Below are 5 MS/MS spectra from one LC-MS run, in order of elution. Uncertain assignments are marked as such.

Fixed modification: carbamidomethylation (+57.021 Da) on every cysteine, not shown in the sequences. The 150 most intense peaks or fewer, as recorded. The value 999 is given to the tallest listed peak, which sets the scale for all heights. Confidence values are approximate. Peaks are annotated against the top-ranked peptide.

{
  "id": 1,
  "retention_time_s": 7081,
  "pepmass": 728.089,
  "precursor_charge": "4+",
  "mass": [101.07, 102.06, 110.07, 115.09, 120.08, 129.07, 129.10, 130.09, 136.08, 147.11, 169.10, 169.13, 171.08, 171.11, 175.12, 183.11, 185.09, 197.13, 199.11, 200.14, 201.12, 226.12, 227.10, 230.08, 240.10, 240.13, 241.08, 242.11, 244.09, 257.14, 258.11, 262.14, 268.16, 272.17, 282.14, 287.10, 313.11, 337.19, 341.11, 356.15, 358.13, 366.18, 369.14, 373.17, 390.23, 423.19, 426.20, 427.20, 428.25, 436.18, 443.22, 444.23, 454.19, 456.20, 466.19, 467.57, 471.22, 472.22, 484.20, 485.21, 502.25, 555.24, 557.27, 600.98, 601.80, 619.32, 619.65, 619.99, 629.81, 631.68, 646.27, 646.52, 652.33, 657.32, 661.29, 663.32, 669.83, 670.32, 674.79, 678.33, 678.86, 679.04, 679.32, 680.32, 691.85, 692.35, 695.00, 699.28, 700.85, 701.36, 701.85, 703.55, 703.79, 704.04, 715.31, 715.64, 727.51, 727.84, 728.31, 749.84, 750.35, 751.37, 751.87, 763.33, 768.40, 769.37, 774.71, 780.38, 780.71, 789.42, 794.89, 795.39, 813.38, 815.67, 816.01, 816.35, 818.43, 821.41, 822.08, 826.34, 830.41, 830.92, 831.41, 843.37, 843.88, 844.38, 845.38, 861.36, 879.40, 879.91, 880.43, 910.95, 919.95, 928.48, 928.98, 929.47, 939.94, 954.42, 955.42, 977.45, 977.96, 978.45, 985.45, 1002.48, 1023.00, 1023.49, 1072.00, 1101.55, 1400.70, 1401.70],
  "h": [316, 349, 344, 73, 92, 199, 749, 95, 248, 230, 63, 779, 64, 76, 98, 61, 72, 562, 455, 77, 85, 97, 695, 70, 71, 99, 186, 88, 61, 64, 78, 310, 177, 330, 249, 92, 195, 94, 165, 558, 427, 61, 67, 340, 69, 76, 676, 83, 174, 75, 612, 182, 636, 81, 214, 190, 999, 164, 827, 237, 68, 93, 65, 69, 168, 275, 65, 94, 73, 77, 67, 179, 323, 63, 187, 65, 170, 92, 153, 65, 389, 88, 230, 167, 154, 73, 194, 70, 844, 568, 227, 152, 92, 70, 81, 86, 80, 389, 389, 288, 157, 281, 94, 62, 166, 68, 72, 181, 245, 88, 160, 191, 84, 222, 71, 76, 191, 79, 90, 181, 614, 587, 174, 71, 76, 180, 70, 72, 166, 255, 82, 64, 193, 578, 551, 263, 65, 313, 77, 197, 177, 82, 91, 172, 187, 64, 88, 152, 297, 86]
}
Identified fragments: y1 +K = 147.11, y2 +D = 262.14, y3 +K = 390.23, y7 = 818.43, y13²⁺ = 749.84, y16²⁺ +AST = 879.40, y18²⁺ +PV = 977.45, b2 +AG = 129.07, b3 +D = 244.09, b4 +N = 358.13, b5 +I = 471.22, b8 +PEE = 826.34, b9 +Q = 954.42, y1-H2O = 129.10, y1-NH3 = 130.09, y9-H3PO4 = 1002.48, y10-H3PO4 = 1101.55, y11-H3PO4²⁺ = 601.80, y12-H3PO4²⁺ = 652.33, y13-H3PO4 = 1400.70, y13-H3PO4²⁺ = 700.85, y14-H3PO4²⁺ = 751.37, y15-H3PO4²⁺ = 794.89, y16-H3PO4²⁺ = 830.41, y18-H3PO4²⁺ = 928.48, b4-NH3 = 341.11, b5-NH3 = 454.19, a2 = 101.07, a5 = 443.22, internal PVA = 268.16, internal GDN = 287.10, internal PEE = 356.15, internal PEEQ = 484.20, internal PEEQPV = 680.32, Imm-E = 102.06, a5 iso1 = 444.23, b5 iso1 = 472.22, internal PEEQ iso1 = 485.21, y13-H3PO4²⁺ iso1 = 701.36, y13-H3PO4²⁺ iso2 = 701.85, y14-H3PO4²⁺ iso1 = 751.87, y15-H3PO4²⁺ iso1 = 795.39, y16-H3PO4²⁺ iso1 = 830.92, y16-H3PO4²⁺ iso2 = 831.41, y18-H3PO4²⁺ iso1 = 928.98, y18-H3PO4²⁺ iso2 = 929.47, b9 iso1 = 955.42, y13-H3PO4 iso1 = 1401.70
Best candidate: AGDNIPEEQPVASTPTTVS(ph)DGENKKDK isolated at M+2
Reliability: 95%
Bond coverage: 12 of 26; Protein's organism: Homo sapiens; Measured neutral mass: 2908.327 Da (M+2 peak); Stretches of unproven order: A1-G2, P6-E8, P10-V11, A12-T14, P15-D20, G21-K24

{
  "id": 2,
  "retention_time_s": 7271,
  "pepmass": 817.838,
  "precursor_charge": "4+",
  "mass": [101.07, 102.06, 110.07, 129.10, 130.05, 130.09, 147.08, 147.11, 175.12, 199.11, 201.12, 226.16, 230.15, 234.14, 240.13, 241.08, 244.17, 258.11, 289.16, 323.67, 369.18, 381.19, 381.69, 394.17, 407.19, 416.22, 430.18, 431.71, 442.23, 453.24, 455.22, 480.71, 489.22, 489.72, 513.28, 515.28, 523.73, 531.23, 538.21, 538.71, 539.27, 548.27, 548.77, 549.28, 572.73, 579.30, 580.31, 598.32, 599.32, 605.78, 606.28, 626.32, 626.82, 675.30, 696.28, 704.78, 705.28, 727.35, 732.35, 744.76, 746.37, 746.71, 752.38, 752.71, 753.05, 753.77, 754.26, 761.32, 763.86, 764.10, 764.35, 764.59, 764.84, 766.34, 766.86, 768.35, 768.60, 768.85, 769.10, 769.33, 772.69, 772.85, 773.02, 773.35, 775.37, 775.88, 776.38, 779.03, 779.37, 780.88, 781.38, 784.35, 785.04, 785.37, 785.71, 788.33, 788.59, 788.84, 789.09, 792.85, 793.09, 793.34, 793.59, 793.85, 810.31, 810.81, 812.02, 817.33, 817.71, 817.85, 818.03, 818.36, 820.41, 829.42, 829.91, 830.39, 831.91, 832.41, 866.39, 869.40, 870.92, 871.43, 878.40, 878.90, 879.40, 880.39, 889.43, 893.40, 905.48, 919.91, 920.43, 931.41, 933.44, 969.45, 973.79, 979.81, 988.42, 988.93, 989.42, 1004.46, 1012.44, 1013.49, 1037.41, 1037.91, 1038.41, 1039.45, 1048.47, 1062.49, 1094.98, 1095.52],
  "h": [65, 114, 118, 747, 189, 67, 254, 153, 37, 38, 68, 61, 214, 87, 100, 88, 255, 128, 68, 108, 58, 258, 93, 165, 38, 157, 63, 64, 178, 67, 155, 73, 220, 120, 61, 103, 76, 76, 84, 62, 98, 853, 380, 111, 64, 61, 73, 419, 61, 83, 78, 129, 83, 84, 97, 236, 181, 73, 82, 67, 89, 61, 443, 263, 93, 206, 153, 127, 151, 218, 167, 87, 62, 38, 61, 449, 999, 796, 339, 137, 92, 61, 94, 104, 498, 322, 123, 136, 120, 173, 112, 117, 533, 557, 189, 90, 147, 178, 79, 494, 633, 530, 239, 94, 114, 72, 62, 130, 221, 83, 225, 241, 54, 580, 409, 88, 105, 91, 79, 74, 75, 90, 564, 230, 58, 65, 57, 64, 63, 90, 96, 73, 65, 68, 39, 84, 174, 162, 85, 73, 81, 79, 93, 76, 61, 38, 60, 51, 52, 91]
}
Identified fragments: y1 +K = 147.11, y2 +S = 234.14, y3 +C = 394.17, y4 +H = 531.23, y6 +PV = 727.35, y7²⁺ +R = 442.23, y9 +PD = 1095.52, y9²⁺ = 548.27, y10²⁺ +D = 605.78, y13²⁺ +PLE = 775.37, y14²⁺ +I = 831.91, y15²⁺ +D = 889.43, y25³⁺ = 1037.41, b4²⁺ = 289.16, b6²⁺ +S(ph)D = 430.18, b8²⁺ +TD = 538.21, y1-H2O = 129.10, y1-NH3 = 130.09, y9-H2O²⁺ = 539.27, y13-NH3²⁺ = 766.86, b5-H3PO4²⁺ = 323.67, b6-H3PO4²⁺ = 381.19, b7-H3PO4²⁺ = 431.71, b8-H3PO4²⁺ = 489.22, b9-H3PO4²⁺ = 572.73, b12-H3PO4²⁺ = 753.77, b13-H3PO4²⁺ = 810.31, p-H3PO4⁴⁺ = 792.85, p⁴⁺ = 817.33, internal PLED = 455.22, Imm-E = 102.06, Imm-H = 110.07, b6-H3PO4²⁺ iso1 = 381.69, b8-H3PO4²⁺ iso1 = 489.72, b8²⁺ iso1 = 538.71, y9²⁺ iso1 = 548.77, y9²⁺ iso2 = 549.28, y10²⁺ iso1 = 606.28, b12-H3PO4²⁺ iso1 = 754.26, y13²⁺ iso1 = 775.88, y13²⁺ iso2 = 776.38, p-H3PO4⁴⁺ iso1 = 793.09, p-H3PO4⁴⁺ iso2 = 793.34, p-H3PO4⁴⁺ iso3 = 793.59, b13-H3PO4²⁺ iso1 = 810.81, y14²⁺ iso1 = 832.41
Best candidate: RRTYS(ph)DTDS(ph)CSDIPLEDPDRPVHCSK isolated at M+2
Reliability: 60%
Not ruled out: RRTYS(ph)DTDSCS(ph)DIPLEDPDRPVHCSK isolated at M+2, 25%; RRT(ph)YSDTDS(ph)CSDIPLEDPDRPVHCSK isolated at M+2, 5%
The fragments leave the site open.
Protein's organism: Homo sapiens; Measured neutral mass: 3267.323 Da (M+2 peak)

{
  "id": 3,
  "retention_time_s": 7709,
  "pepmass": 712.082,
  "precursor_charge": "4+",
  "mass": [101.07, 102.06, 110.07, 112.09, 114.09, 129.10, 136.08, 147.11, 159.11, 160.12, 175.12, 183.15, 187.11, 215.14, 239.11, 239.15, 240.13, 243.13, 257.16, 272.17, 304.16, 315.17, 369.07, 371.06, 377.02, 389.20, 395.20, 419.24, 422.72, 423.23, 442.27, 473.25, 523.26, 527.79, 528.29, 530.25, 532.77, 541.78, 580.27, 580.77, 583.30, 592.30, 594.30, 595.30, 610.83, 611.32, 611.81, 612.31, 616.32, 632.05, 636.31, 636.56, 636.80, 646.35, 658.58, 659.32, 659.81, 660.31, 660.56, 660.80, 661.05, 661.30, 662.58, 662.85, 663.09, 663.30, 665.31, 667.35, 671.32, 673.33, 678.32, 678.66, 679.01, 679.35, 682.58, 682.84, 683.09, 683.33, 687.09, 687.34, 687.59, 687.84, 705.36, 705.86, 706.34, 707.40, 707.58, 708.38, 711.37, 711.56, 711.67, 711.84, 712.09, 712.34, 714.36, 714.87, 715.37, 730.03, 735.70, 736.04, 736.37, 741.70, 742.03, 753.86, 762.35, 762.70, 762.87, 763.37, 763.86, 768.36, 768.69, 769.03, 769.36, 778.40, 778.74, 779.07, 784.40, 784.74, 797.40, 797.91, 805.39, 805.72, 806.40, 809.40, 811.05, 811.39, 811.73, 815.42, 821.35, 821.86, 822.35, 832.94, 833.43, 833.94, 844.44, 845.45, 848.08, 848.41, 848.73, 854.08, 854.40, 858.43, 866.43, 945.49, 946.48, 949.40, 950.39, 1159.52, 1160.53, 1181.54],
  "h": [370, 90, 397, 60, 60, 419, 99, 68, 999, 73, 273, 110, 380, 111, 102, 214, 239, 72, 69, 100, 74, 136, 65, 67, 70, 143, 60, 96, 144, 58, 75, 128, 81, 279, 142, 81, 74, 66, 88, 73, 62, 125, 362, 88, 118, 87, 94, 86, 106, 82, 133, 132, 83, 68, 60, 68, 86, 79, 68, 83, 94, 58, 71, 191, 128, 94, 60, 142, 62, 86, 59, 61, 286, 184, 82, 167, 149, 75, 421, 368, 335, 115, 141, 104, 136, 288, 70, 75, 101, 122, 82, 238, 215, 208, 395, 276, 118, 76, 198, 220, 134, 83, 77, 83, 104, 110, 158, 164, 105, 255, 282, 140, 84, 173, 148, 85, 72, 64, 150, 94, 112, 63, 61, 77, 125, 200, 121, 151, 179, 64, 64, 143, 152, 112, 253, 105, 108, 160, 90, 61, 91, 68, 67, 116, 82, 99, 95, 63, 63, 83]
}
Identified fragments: y1 +R = 175.12, y3 +GY = 395.20, y4 +Q = 523.26, y5 +A = 594.30, y7 +HL = 844.44, y7²⁺ = 422.72, y8 +T = 945.49, y8²⁺ = 473.25, y9²⁺ +H = 541.78, y10²⁺ +T = 592.30, y12²⁺ +PF = 714.36, b2 +SV = 187.11, b3 +Q = 315.17, y9-H2O²⁺ = 532.77, y10-H2O²⁺ = 583.30, y12-H2O²⁺ = 705.36, y14-H3PO4²⁺ = 797.40, b6-H2O = 611.32, b10-H3PO4²⁺ = 527.79, b12-H3PO4²⁺ = 659.81, b14-H2O²⁺ = 821.86, a2 = 159.11, p-H3PO4⁴⁺ = 687.09, Imm-Q = 101.07, Imm-E = 102.06, Imm-H = 110.07, Imm-R-NH3 = 112.09, Imm-Y = 136.08, a2 iso1 = 160.12, y7²⁺ iso1 = 423.23, b10-H3PO4²⁺ iso1 = 528.29, y5 iso1 = 595.30, b12-H3PO4²⁺ iso1 = 660.31, b12-H3PO4²⁺ iso2 = 660.80, b12-H3PO4²⁺ iso3 = 661.30, p-H3PO4⁴⁺ iso1 = 687.34, p-H3PO4⁴⁺ iso2 = 687.59, p-H3PO4⁴⁺ iso3 = 687.84, y12-H2O²⁺ iso1 = 705.86, y12²⁺ iso1 = 714.87, y12²⁺ iso2 = 715.37, y14-H3PO4²⁺ iso1 = 797.91, y7 iso1 = 845.45, y8 iso1 = 946.48
Best candidate: SVQKGELSRS(ph)PS(ph)PFTHTHLAQGYR isolated at M+2
Reliability: 85%
Not ruled out: SVQKGELS(ph)RSPS(ph)PFTHTHLAQGYR isolated at M+2, 10%
The fragments leave the site open.
Bond coverage: 11 of 23; Protein's organism: Homo sapiens; Measured neutral mass: 2844.299 Da (M+2 peak); Stretches of unproven order: S1-V2, K4-S12, P13-F14, H18-L19, G22-Y23

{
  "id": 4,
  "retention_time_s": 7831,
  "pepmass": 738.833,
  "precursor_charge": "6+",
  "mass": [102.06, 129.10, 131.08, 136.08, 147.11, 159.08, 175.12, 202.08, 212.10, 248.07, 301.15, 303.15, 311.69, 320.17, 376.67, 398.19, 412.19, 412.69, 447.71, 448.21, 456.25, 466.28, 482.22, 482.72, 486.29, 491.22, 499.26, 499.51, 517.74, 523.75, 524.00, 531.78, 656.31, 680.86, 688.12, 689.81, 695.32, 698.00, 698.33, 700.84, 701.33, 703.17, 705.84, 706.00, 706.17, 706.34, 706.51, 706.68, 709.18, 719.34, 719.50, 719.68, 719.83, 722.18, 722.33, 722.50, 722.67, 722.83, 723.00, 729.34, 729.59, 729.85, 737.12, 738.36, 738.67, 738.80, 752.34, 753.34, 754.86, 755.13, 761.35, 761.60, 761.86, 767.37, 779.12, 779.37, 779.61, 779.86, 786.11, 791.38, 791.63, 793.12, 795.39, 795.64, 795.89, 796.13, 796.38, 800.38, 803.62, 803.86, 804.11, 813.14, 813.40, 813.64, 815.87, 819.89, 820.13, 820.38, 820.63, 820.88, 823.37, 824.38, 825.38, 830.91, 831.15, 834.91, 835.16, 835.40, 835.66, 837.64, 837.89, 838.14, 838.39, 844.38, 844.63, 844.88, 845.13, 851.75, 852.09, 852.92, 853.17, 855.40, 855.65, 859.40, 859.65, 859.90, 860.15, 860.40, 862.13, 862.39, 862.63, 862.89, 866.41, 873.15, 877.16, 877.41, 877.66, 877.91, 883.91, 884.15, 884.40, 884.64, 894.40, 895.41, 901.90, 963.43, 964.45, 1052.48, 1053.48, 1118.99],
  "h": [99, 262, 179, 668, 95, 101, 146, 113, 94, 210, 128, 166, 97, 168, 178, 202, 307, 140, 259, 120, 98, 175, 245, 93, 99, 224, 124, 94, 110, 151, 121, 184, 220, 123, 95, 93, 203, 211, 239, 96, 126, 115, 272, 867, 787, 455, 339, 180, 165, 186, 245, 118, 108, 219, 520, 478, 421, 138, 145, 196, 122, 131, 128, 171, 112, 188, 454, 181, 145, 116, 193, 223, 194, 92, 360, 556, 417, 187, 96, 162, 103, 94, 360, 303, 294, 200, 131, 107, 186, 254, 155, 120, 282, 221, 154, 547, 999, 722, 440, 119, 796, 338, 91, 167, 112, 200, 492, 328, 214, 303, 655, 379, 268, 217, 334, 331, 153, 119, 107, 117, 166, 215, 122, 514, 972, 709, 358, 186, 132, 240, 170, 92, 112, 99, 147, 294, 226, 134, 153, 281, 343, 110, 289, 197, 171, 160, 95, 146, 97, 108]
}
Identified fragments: y1 +R = 175.12, y4 +PPP = 466.28, y5²⁺ +R = 311.69, y9²⁺ = 531.78, b2 +YR = 320.17, b5 +PYD = 695.32, b6 +G = 752.34, b6²⁺ = 376.67, b7 +A = 823.37, b7²⁺ = 412.19, b8 +A = 894.40, b8²⁺ = 447.71, b9²⁺ +S = 491.22, b10 +A = 1052.48, y15-H3PO4²⁺ = 855.40, b2-NH3 = 303.15, b9-H2O = 963.43, b9-H2O²⁺ = 482.22, b10-H2O²⁺ = 517.74, Imm-E = 102.06, Imm-Y = 136.08, b7²⁺ iso1 = 412.69, b8²⁺ iso1 = 448.21, b9-H2O²⁺ iso1 = 482.72, b6 iso1 = 753.34, b7 iso1 = 824.38, b7 iso2 = 825.38, b8 iso1 = 895.41, b10 iso1 = 1053.48
Best candidate: YRPYDGAASAYAQNYRYPEPERPS(ph)S(ph)RASHSSERPPPR isolated at M+2
Reliability: 10%
Not ruled out: YRPYDGAASAYAQNYRYPEPERPS(ph)SRAS(ph)HSSERPPPR isolated at M+2, 10%; YRPYDGAASAYAQNYRYPEPERPSS(ph)RAS(ph)HSSERPPPR isolated at M+2, 10%; anything else, 70%
The fragments leave the site open.
Measured neutral mass: 4426.954 Da (M+2 peak)

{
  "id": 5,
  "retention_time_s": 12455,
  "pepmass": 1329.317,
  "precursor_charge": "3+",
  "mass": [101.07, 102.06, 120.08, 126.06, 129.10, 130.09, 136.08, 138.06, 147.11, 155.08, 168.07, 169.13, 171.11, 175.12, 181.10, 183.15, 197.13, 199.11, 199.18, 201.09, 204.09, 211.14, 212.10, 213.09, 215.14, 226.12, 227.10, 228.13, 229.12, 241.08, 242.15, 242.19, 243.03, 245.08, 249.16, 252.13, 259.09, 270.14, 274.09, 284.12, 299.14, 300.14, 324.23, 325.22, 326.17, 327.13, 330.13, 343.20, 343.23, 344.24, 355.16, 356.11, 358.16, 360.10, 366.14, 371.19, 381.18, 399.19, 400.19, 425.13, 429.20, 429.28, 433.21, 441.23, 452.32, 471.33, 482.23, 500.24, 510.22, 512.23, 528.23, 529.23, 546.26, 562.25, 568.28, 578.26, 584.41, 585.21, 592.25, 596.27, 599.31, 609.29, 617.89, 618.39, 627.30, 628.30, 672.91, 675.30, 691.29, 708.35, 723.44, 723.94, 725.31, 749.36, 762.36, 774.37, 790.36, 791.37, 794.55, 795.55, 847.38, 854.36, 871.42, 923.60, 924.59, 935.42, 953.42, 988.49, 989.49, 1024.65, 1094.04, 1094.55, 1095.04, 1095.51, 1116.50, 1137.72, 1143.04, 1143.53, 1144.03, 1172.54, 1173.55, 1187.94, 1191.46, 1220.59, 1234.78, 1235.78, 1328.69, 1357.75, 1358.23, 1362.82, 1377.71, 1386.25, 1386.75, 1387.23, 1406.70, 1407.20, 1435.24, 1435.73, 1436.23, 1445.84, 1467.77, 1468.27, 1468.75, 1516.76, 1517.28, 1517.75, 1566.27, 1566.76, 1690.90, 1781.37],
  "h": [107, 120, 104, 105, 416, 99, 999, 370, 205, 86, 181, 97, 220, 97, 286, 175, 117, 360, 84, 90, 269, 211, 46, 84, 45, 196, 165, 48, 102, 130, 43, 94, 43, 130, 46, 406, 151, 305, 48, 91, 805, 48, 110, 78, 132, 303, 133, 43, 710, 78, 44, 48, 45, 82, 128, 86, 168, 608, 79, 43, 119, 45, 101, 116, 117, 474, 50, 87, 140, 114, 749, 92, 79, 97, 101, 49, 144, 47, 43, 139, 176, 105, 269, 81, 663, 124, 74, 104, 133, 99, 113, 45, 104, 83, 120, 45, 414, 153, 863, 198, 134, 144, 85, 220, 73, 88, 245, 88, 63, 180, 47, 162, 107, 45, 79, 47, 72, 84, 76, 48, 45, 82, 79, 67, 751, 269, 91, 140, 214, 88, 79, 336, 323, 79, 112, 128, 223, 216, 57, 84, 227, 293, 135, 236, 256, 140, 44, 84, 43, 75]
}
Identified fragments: y1 +K = 147.11, y3 +PV = 343.23, y4 +K = 471.33, y5 +I = 584.41, y7 +PI = 794.55, y8 +E = 923.60, y9 +T = 1024.65, y10 +L = 1137.72, y11 +P = 1234.78, y11²⁺ = 617.89, y12 +Q = 1362.82, y24²⁺ = 1406.70, y25²⁺ +G = 1435.24, y26²⁺ +Y = 1516.76, y27²⁺ +V = 1566.27, b2 +YY = 327.13, b5 +PTA = 596.27, b6 +E = 725.31, b7 +E = 854.36, b8 +V = 953.42, b9 +Y = 1116.50, y1-H2O = 129.10, y1-NH3 = 130.09, y3-H2O = 325.22, y12-H2O²⁺ = 672.91, y13-H3PO4²⁺ = 723.44, y24-H3PO4²⁺ = 1357.75, y25-H3PO4²⁺ = 1386.25, y26-H3PO4²⁺ = 1467.77, y27-H3PO4²⁺ = 1517.28, b5-H2O = 578.26, b8-H2O = 935.42, a2 = 299.14, a5 = 568.28, internal GP = 155.08, internal PV-CO = 169.13, internal PT-CO = 171.11, internal PT-H2O = 181.10, internal PL-CO = 183.15, internal PV = 197.13, internal PT = 199.11, internal AE = 201.09, internal PL = 211.14, internal TI = 215.14, internal QP = 226.12, internal PE = 227.10, internal VQ = 228.13, internal EV = 229.12, internal EE-H2O = 241.08, internal IK = 242.19, internal ED = 245.08, internal PTA-H2O = 252.13, internal EE = 259.09, internal PTA = 270.14, internal GPE = 284.12, internal PII = 324.23, internal PEV = 326.17, internal AEE = 330.13, internal EEV = 358.16, internal PTAE = 399.19, internal AEEV = 429.20, internal YPTA = 433.21, internal PLTE = 441.23, internal PIIK = 452.32, internal PTAEE = 528.23, internal PTAEEV = 627.30, Imm-Q = 101.07, Imm-E = 102.06, Imm-Y = 136.08, a2 iso1 = 300.14, y3 iso1 = 344.24, internal PTAE iso1 = 400.19, internal PTAEE iso1 = 529.23, y11²⁺ iso1 = 618.39, internal PTAEEV iso1 = 628.30, y13-H3PO4²⁺ iso1 = 723.94, y7 iso1 = 795.55, y11 iso1 = 1235.78, y25-H3PO4²⁺ iso1 = 1386.75, y24²⁺ iso1 = 1407.20, y25²⁺ iso1 = 1435.73, y25²⁺ iso2 = 1436.23, y26-H3PO4²⁺ iso1 = 1468.27, y27²⁺ iso1 = 1566.76
Best candidate: YYPTAEEVYGPEVETIVQEEDT(ph)QPLTEPIIKPVK isolated at M+1
Reliability: 90%
Not ruled out: YYPTAEEVYGPEVET(ph)IVQEEDTQPLTEPIIKPVK isolated at M+1, 10%
The fragments leave the site open.
Bond coverage: 17 of 33; Protein's organism: Homo sapiens; Measured neutral mass: 3984.929 Da (M+1 peak); Stretches of unproven order: P3-A5, P11-T22, P28-I29, P32-V33

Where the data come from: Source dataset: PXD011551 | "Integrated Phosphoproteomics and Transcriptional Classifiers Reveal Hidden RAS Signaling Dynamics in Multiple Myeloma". The biological material was derived from Homo sapiens. Sample conditions: health: multiple myeloma; strain: MM.1S; extract: phosphopeptide enrichment (Fe3+-IMAC). Enzyme used for proteolysis: trypsin. Spectra were acquired by HCD fragmentation; the instrument was Q Exactive Plus.